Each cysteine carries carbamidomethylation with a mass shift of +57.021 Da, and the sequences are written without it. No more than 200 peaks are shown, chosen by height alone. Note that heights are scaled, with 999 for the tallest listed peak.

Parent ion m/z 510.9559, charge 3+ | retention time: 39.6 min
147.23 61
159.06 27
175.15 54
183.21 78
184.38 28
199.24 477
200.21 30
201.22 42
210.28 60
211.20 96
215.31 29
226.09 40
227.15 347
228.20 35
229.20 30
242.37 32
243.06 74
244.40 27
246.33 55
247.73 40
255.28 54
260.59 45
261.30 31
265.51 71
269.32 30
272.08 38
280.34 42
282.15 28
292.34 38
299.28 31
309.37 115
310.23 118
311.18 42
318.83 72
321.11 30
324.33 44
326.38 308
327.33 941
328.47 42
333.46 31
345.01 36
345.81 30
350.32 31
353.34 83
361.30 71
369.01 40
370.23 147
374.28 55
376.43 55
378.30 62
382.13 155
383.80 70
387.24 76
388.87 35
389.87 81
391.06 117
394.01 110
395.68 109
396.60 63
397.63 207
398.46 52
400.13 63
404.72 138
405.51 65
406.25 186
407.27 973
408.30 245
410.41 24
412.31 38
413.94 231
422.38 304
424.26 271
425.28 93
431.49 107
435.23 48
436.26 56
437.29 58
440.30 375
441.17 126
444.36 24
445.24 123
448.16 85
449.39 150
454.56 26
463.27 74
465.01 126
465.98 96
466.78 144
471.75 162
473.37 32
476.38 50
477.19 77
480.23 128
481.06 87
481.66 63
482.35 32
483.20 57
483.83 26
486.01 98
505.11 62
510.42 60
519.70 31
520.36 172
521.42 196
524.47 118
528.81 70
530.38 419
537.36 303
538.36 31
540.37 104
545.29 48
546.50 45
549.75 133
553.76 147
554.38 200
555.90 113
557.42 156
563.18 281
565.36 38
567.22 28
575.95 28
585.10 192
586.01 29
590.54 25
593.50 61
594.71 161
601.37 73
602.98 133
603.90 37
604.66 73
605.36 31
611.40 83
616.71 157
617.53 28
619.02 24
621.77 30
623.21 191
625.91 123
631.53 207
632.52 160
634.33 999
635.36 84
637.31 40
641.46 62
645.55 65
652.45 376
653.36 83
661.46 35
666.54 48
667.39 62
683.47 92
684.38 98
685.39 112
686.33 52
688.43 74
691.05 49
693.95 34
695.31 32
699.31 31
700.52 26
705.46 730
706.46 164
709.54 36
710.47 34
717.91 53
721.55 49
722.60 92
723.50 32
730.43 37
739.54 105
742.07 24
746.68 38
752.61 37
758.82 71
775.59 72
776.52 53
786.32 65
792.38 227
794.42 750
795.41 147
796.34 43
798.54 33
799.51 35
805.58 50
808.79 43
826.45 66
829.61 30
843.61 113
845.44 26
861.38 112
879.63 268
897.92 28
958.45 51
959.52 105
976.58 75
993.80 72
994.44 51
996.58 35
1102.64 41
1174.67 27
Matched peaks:
  147.23 y1
  310.23 y2
  407.27 y3
  520.36 y4
  634.33 y5
  705.46 y6
  353.34 y6++
  792.38 y7
  440.30 y8++
  327.33 b3
  424.26 b4
  537.36 b5
  739.54 b7
  370.23 b7++
  826.45 b8
  413.94 b8++
  449.39 b9++
  563.18 b11++
  611.40 b12++
  211.20 b2-NH3
  406.25 b4-H2O
  652.45 b6 or y12++
  879.63 y8 or b9-H2O
  408.30 y3 M+1
  425.28 b4 M+1
  538.36 b5 M+1
  635.36 y5 M+1
  706.46 y6 M+1
Putative peptide: KVVPIDSSANLPYK
Confidence in the match: 99%
Alternatives: none found
Chemical formula: C70H115N17O21
Calculated mass: 1529.8453 Da
Precursor mass error: +0.3 ppm
Cleavages seen: 11 of 13
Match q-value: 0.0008
Protein: Uncharacterized protein (A0A8D1E8J2)
Position in protein: 130-143
Organism: Sus scrofa
Observed mass: 1529.846 Da

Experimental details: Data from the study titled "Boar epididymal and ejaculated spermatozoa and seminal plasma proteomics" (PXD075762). Species: Sus scrofa domesticus. SDS protein extraction, SDS-PAGE (4-20%) cut into 20 bands, in-gel digestion, C18 zip-tip cleanup; nanoLC (PepMap C18 50 cm, 90 min gradient) on LTQ Orbitrap Velos, positive DDA top-20 CID. Experimental condition: strain: Pietrain; material: ejaculated spermatozoa; health: mature fertile; fraction: gel band 16; extract: SDS extraction, SDS-PAGE in-gel tryptic digest. Digestion of the proteins employed trypsin. The spectra come from LTQ Orbitrap Velos, and fragmentation was by CID. Fragments were measured at unit resolution, so match them within 0.5 m/z.